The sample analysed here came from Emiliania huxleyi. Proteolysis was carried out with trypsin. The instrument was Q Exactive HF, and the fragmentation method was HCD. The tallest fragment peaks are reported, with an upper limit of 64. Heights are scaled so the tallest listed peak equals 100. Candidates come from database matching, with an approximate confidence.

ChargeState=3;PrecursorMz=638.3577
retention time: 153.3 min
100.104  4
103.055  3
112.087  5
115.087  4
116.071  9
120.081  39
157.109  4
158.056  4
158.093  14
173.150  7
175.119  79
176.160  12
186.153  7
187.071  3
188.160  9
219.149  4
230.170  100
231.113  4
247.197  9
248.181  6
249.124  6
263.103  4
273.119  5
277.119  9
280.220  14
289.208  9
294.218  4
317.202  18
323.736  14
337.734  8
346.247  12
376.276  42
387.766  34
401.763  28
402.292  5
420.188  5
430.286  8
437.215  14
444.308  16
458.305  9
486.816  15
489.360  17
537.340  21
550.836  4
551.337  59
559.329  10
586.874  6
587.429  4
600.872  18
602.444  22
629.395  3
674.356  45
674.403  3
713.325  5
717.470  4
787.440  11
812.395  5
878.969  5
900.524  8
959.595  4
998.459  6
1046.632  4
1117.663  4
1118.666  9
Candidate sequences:
- (tmt)-K(tmt)SQLGEVFEFDR - 99%
PTMs: a TMT 6/10/11-plex tag on the N-terminus and a TMT 6/10/11-plex tag on K1
Monoisotopic mass: 1912.0460 Da
Precursor mass error: +2.7 ppm
Intensity explained: 49%
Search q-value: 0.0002
Observed mass: 1912.051 Da
Fragment ions:
y1 175.119
y3 437.215
y5 713.325
y6 812.395
y8 998.459
b1 587.429
b1²⁺ 294.218
b2²⁺ 337.734
b3²⁺ 401.763
b4²⁺ 458.305
b5²⁺ 486.816
b6²⁺ 551.337
b7²⁺ 600.872
b8²⁺ 674.403
y1-H2O 157.109
y1-NH3 158.093
y2-NH3 273.119
y3-NH3 420.188
Imm-R-NH3 112.087
Imm-F 120.081
whole tag 230.170